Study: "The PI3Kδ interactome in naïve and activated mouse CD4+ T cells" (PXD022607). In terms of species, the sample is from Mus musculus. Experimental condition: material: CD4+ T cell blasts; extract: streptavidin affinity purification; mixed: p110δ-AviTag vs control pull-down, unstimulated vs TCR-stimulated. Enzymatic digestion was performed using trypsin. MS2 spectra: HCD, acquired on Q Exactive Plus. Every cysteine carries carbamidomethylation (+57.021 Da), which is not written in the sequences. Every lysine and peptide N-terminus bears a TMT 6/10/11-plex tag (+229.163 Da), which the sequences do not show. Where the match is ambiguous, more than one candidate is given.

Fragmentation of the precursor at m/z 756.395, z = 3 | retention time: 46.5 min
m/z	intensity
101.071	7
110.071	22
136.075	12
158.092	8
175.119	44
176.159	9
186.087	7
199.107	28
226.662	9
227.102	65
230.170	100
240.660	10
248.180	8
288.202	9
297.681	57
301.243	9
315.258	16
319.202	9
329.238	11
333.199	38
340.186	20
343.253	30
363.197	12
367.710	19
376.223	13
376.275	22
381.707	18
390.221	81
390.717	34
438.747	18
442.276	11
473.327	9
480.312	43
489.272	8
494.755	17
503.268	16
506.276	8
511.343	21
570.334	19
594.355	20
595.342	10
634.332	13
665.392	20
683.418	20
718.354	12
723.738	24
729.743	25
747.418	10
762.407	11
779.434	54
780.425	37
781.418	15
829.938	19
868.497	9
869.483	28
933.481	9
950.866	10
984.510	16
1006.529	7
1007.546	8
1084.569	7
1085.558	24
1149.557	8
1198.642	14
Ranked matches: {"IHNANPELTDGQ(deam)IQAM(ox)LR": 0.90, "IHNANPELTDGQIQAM(ox)LR via the M+1 peak": 0.05}
Calculated mass: 2266.1579 Da; Species: Mus musculus
Assigned peaks, taking the likeliest candidate: whole tag (230.170), b5^2 (390.221), internal PE (227.102), b3^2 (297.681), b5 (779.434), y1 (175.119), b2 (480.312), b4^2 (333.199), b1 (343.253), internal PE-CO (199.107), y8-CH4SO (869.483), y10-CH4SO (1085.558), Imm-H (110.071), b3 (594.355), y6-CH4SO (683.418), internal PEL (340.186), b4 (665.392), y5-CH4SO (570.334), b6^2 (438.747), b5-NH3^2 (381.707), b7-NH3^2 (494.755), a1 (315.258), y9-CH4SO (984.510), b7^2 (503.268), y11-CH4SO (1198.642), y5 (634.332), y4-CH4SO (442.276), b5-NH3 (762.407), y6 (747.418), b2^2 (240.660), y8 (933.481), y2 (288.202), y1-NH3 (158.092), y10 (1149.557), y4 (506.276), internal NA (186.087), Imm-Q (101.071)